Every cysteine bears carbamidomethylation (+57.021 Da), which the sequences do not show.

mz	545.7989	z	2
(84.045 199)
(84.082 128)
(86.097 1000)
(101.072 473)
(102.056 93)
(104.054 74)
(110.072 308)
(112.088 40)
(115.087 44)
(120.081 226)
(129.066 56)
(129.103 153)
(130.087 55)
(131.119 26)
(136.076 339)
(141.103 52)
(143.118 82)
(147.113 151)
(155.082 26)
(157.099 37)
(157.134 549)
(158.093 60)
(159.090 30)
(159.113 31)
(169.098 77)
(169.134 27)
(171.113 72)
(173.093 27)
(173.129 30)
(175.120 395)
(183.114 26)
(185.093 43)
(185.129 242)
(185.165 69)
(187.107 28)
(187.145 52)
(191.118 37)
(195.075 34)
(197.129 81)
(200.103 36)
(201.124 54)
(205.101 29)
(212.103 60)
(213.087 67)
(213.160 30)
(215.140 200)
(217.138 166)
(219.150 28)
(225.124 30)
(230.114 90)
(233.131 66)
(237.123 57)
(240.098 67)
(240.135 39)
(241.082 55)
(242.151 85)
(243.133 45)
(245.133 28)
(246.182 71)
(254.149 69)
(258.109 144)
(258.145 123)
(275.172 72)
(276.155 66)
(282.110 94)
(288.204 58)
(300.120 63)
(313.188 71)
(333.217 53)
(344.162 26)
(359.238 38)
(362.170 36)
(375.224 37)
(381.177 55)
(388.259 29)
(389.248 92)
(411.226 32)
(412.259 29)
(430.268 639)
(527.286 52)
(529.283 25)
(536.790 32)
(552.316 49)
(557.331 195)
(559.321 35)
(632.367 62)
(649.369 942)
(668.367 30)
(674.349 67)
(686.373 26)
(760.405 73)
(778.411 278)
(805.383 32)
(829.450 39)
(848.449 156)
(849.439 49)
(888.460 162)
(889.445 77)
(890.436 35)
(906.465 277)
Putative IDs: {"ALQEPYTLR": 0.99}
Calculated monoisotopic mass: 1089.5819 Da | Mass error: +1.3 ppm | Intensity explained: 56% | Backbone bonds with an ion: 7 of 8 | Source protein: MIO-dependent tyrosine 2,3-aminomutase (SRIMR7_04865, A0ABY3YUN7) | Protein positions: 276-284 | Species: Streptomyces rimosus | Measured neutral mass: 1089.583 Da | Residues whose order the peaks leave open: A1-L2
Matched peaks:
imm L/I	86.097
y5	649.369
a2	157.134
imm Q	101.072
y1	175.120
imm Y	136.076
y6	778.411
y7	906.465
b2	185.129
int(TL)	215.140
imm E-H2O	84.045
y7-H2O	888.460
int(QE)	258.109
imm E	102.056
y3	389.248
int(QE-CO)	230.114
int(LQ)	242.151
int(TL-H2O)	197.129
y7-NH3	889.445
y6-H2O	760.405
b3	313.188
int(QE-H2O)	240.098
y1-NH3	158.093
y2	288.204
int(TL-CO)	187.145
y4	552.316
imm R-NH3	112.088
int(PYT)	362.170
precursor-H2O++	536.790
int(PYT-H2O)	344.162

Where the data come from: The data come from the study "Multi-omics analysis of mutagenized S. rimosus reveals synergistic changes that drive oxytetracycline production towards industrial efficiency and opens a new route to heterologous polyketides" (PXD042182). Taxonomy: Streptomyces rimosus subsp. rimosus. Conditions of this sample: material: cells. The enzyme used for digestion was trypsin. The mass spectrometer used for acquisition was Q Exactive HF. Note that fragments of known charge are reported as if singly charged.